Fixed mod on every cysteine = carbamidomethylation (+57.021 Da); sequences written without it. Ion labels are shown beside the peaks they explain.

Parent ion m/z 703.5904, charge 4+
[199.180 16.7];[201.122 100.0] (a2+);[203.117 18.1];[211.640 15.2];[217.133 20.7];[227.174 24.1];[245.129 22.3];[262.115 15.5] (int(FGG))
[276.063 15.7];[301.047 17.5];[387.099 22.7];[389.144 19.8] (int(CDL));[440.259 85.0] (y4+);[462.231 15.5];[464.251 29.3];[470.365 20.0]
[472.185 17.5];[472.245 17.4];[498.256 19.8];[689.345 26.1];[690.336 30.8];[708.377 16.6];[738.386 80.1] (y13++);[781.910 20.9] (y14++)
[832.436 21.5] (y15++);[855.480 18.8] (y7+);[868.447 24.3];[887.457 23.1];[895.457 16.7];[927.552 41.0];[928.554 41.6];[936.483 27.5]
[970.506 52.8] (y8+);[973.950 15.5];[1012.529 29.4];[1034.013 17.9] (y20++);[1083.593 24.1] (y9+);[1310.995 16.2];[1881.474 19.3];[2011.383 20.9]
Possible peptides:
1) DIQCDLFGGAATSPGTHIDWTKPPAR (prob. 0.90)
Modifications: only the fixed ones
Monoisotopic mass: 2810.3446 Da
Precursor mass error: -4.3 ppm
Intensity explained: 42%
Bonds covered: 8 of 25
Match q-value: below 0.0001
Species: Nitrospira moscoviensis
Observed mass: 2810.332 Da

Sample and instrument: The sample derives from Nitrospira moscoviensis. Soluble proteins: bead/sonication lysis, TCA precipitation, urea, DTT/IAM, trypsin, high pH RP fractionation (8 fractions). Membranes: French press, ultracentrifugation, DDM solubilisation, LysC/trypsin/chymotrypsin digests, Oasis HLB. Nano-LC DDA on Q Exactive Plus, duplicate injections. Experimental condition: run type: fraction series; strain: M-1; genome: NZ_CP011801.1; material: cells; medium: NOB mineral salts medium with nitrite; setting: membrane bioreactor, steady state; extract: soluble protein fraction, high pH reversed-phase fractionated; fraction: high pH fraction 8. Proteins were cut into peptides with trypsin.